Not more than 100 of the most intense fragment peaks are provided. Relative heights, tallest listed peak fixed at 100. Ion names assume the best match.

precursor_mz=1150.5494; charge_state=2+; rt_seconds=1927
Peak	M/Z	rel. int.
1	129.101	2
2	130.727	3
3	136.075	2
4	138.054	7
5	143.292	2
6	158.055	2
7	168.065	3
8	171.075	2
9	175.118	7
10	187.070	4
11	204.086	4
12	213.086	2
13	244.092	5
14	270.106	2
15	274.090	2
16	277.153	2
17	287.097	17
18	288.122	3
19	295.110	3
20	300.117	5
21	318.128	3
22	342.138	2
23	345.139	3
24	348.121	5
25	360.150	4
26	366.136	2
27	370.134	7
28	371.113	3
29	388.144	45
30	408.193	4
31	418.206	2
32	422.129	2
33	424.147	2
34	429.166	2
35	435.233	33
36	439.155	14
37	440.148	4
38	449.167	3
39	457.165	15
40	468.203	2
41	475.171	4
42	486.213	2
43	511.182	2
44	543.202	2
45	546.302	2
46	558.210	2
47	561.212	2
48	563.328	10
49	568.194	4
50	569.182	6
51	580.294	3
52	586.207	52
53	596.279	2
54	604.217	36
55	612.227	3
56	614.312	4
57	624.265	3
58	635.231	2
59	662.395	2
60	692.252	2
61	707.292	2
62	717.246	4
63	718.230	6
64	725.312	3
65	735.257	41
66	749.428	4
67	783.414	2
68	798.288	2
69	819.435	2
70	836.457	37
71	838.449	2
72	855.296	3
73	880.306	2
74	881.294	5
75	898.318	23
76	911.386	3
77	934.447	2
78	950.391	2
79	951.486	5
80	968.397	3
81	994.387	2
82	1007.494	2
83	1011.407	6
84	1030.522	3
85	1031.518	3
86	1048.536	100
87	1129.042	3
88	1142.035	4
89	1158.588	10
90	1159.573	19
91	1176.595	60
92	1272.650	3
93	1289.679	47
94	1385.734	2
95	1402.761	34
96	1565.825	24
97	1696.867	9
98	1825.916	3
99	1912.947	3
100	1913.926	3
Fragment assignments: 175.118 (y(1) +R) | 435.233 (y(3) +PY) | 563.328 (y(4) +K) | 662.395 (y(5) +V) | 749.428 (y(6) +S) | 836.457 (y(7) +S) | 951.486 (y(8) +D) | 1048.536 (y(9) +P) | 1176.595 (y(10) +Q) | 1289.679 (y(11) +I) | 1402.761 (y(12) +L) | 1565.825 (y(13) +Y) | 783.414 (y(13)++) | 1696.867 (y(14) +M) | 1825.916 (y(15) +E) | 1912.947 (y(16) +S) | 1007.494 (y(17)++ +T) | 158.055 (b(2) +[Carbamyl]-GG) | 287.097 (b(3) +E) | 388.144 (b(4) +T) | 475.171 (b(5) +S) | 604.217 (b(6) +E) | 735.257 (b(7) +M) | 898.318 (b(8) +Y) | 1011.407 (b(9) +L) | 418.206 (y(3)-NH3) | 546.302 (y(4)-NH3) | 819.435 (y(7)-NH3) | 1030.522 (y(9)-H2O) | 1031.518 (y(9)-NH3) | 1158.588 (y(10)-H2O) | 1159.573 (y(10)-NH3) | 1272.650 (y(11)-NH3) | 1385.734 (y(12)-NH3) | 370.134 (b(4)-H2O) | 457.165 (b(5)-H2O) | 586.207 (b(6)-H2O) | 717.246 (b(7)-H2O) | 880.306 (b(8)-H2O) | 360.150 (a(4)) | 1142.035 (precursor-NH3++) | 187.070 (GE internal) | 213.086 (PD internal) | 277.153 (YL internal) | 295.110 (MY internal) | 300.117 (PDS internal) | 318.128 (ETS internal) | 348.121 (SEM internal) | 408.193 (MYL internal) | 449.167 (TSEM internal) | 486.213 (PDSSV internal) | 511.182 (SEMY internal) | 614.312 (PDSSVK internal) | 136.075 (Y immonium)
Suggested sequence: [Carbamyl]-GGETSEMYLIQPDSSVKPYR [very likely]
PTMs: carbamylation on the N-terminus
Mass error: +2.3 ppm
Explained intensity: 84%
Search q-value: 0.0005
Observed mass: 2299.084 Da

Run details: Source organism: Homo sapiens. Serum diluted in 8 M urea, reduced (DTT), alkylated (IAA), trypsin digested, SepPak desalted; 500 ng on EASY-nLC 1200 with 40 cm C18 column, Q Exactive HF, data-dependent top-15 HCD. Conditions of this sample: material: cord blood serum; clinical group: HLA-conferred type 1 diabetes risk; time: birth. Protease: trypsin. Instrument: Q Exactive HF (fragmentation by HCD).